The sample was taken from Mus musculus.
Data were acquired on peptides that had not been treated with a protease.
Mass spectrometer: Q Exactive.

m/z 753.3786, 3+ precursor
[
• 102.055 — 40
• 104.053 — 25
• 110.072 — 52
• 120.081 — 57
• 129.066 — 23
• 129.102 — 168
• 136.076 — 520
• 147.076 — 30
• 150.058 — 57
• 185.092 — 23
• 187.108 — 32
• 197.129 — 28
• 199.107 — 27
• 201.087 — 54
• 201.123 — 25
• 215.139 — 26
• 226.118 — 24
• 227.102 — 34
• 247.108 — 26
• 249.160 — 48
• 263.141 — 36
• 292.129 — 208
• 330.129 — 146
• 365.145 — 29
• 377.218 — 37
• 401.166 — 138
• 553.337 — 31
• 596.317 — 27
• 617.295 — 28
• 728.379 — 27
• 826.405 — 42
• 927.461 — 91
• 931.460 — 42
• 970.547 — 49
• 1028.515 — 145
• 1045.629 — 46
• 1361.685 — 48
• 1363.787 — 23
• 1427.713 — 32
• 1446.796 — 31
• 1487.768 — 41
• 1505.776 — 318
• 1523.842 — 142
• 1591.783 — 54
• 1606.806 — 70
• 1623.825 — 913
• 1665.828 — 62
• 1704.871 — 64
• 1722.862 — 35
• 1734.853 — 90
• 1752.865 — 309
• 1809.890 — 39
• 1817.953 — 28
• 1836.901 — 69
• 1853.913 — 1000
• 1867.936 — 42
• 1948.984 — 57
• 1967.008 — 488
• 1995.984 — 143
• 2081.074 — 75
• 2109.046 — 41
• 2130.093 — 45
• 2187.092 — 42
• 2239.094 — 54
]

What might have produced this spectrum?
* AGYLTEPVNREPPSREAQLM | 0.99

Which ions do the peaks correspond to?
150.058 y1, 263.141 y2, 931.460 y8, 1028.515 y9, 1427.713 y12, 1623.825 y14, 1752.865 y15, 1853.913 y16, 927.461 y16^2, 1967.008 y17, 2130.093 y18, 2187.092 y19, 129.066 b2, 292.129 b3, 1867.936 b17, 1995.984 b18, 2109.046 b19, 1606.806 y14-NH3, 1734.853 y15-H2O, 1836.901 y16-NH3, 1948.984 y17-H2O, 617.295 b6-H2O, 2081.074 a19, 185.092 internal PS, 197.129 internal PV, 199.107 internal EP-CO, 201.087 internal EA, 215.139 internal LT, 227.102 internal EP, 596.317 internal PVNRE, 102.055 immonium E, 104.053 immonium M, 136.076 immonium Y

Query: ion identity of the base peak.
m/z: 1853.913 | Ion: y16 | Description: the last 16 residues (TEPVNREPPSREAQLM), charge 1+

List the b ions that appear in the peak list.
b2, b3, b17, b18 and b19.